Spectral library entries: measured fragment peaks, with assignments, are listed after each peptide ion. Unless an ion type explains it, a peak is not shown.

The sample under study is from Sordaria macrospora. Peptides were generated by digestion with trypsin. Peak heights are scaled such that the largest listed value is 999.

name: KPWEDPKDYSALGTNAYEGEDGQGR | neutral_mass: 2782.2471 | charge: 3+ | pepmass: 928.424
          MZ         Int.          ion
     209.128           36        b2-17
     226.155          215           b2
     232.141           60           y2
     251.103           46       int YS
     284.139           50       int PW
     341.180           33      int DPK
     394.221           40        b3-18
     412.234           57           b3
     417.220          418           y4
     528.208          142     int PWED
     532.248          142           y5
     541.273           74           b4
     638.293           95        b5-18
     639.279           68        b5-17
     650.303           44   b11-18(2+)
     656.303          672           b5
     661.282           58           y6
     718.312          768           y7
     753.349           31           b6
     829.337          139        y8-18
     847.353          675           y8
     881.444           66           b7
     996.473          120           b8
    1010.422          999           y9
    1055.975           70   y20-17(2+)
    1081.451          554          y10
    1159.527           76           b9
    1178.475           32       y11-17
    1195.496          429          y11
    1296.544          278          y12
    1317.610          205          b11
    1335.553          142       y13-18
    1353.565          925          y13
    1402.699          136          a12
    1412.665           62       b12-18
    1430.700          158          b12
    1466.646          249          y14
    1469.695           29       b13-18
    1487.699           66          b13
    1570.741           97       b14-18
    1684.786           47       b15-18
    1755.815           70       b16-18
    1773.837          131          b16
    2127.955          341          y20
//
P(correct): 99%